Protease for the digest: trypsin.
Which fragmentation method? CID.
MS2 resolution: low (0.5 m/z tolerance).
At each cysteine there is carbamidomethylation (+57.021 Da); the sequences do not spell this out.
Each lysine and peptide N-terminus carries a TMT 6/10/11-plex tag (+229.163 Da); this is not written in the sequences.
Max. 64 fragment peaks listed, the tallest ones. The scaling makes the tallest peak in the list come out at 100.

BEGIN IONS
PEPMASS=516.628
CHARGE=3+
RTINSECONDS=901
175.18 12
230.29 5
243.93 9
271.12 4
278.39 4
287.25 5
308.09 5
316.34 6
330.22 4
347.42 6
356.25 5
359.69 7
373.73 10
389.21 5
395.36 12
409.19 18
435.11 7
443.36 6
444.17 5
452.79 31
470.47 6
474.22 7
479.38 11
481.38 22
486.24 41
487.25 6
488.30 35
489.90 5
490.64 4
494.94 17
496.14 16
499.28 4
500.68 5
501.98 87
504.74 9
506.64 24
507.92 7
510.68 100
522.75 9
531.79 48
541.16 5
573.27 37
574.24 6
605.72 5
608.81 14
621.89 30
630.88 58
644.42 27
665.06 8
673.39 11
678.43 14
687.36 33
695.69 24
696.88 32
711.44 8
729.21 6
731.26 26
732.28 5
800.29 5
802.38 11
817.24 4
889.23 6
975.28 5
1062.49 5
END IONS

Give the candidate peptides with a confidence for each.
RTATSASASPTLR
Certainty: 0.99
Also possible: none

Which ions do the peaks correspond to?
175.18  y_1
243.93  y_4^2 or b_2^2
287.25  y_5^2
330.22  b_4^2
373.73  b_5^2
389.21  y_3
409.19  b_6^2
452.79  b_7^2
479.38  b_8-18^2
486.24  y_4
488.30  b_8^2
510.68  precursor-18^3
573.27  y_5
574.24  y_5 13C
621.89  b_11-18^2
630.88  b_11^2
644.42  y_6
678.43  b_12-18^2
687.36  b_12^2
731.26  y_7
732.28  y_7 13C
802.38  y_8
817.24  b_6
1062.49  b_9

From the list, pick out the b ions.
b4, b5, b6, b7, b8, b9, b11 and b12.

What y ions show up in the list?
y1, y3, y4, y5, y6, y7 and y8.

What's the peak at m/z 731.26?
Ion y_7 is the peak at m/z 731.26: the last 7 residues (SASPTLR), charge 1+.

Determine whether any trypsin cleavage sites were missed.
1, located after R1.